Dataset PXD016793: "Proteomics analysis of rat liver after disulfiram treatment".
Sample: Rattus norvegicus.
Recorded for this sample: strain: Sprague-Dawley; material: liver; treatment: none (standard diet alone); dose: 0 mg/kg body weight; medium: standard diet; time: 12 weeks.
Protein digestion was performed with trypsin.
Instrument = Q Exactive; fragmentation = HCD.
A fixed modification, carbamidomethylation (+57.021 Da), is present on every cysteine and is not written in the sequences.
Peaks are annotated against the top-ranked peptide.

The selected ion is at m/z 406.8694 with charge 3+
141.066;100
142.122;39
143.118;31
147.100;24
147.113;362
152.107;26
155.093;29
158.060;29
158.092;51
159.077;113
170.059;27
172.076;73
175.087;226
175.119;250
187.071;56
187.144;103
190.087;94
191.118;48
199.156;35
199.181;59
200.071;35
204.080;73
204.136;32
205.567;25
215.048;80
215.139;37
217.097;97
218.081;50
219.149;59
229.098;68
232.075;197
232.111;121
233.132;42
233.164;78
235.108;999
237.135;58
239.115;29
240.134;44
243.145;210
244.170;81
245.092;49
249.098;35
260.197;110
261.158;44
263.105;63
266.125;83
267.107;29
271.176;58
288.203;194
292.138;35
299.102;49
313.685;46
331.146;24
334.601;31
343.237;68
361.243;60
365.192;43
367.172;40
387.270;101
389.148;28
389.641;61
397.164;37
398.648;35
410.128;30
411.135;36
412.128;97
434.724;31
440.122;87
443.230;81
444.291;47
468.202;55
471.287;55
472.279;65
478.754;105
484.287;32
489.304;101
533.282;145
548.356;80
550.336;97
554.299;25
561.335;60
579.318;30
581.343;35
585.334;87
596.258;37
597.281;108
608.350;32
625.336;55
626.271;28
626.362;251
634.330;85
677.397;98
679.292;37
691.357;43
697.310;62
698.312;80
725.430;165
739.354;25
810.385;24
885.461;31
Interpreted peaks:
147.113 y1
235.108 a2
245.092 b2-H2O
260.197 y2
263.105 b2
313.685 y5(2+)
331.146 int. ACV
343.237 y3-H2O
361.243 y3
365.192 int. VHQ
367.172 int. HQT
397.164 int. CVH
434.724 y7-NH3(2+)
443.230 y7(2+)
468.202 int. ACVH
471.287 y4-H2O
472.279 y4-NH3
478.754 y8(2+)
489.304 y4
608.350 y5-H2O
626.362 y5
725.430 y6
885.461 y7
Candidates:
#1 DFACVHQTLK (almost certain, 99%)
Chemical formula: C53H83N15O16S
Monoisotopic mass: 1217.5863 Da
Mass error: +0.1 ppm
Bond coverage: 8 of 9
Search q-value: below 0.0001
From protein: Plasma protease C1 inhibitor (Serping1, Q6P734)
Taxon: Rattus norvegicus
Residues the ladder does not order: D1-F2